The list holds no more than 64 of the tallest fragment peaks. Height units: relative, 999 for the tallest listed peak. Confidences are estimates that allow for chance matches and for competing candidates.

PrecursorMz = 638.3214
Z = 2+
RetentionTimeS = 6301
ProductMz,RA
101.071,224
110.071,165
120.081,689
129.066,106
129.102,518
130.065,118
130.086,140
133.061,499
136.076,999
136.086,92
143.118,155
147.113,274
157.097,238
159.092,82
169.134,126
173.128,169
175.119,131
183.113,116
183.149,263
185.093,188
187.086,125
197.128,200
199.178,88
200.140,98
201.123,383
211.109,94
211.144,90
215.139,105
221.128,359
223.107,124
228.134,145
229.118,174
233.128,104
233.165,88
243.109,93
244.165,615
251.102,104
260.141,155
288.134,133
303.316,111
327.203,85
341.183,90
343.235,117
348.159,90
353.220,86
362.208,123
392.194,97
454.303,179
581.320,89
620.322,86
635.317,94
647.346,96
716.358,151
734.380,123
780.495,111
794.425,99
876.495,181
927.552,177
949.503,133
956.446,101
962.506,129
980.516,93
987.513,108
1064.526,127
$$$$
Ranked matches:
1. LDPIHAFVSYN (prob. 0.60)
Neutral mass: 1274.628 Da
Labelled peaks: 133.061 [y1], 229.118 [b2], 647.346 [b6], 794.425 [b7], 980.516 [b9], 211.109 [b2-H2O], 962.506 [b9-H2O], 201.123 [a2], 110.071 [H immonium], 120.081 [F immonium], 136.076 [Y immonium]

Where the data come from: The proteins had been digested by trypsin. The technique used to fragment the peptides was HCD.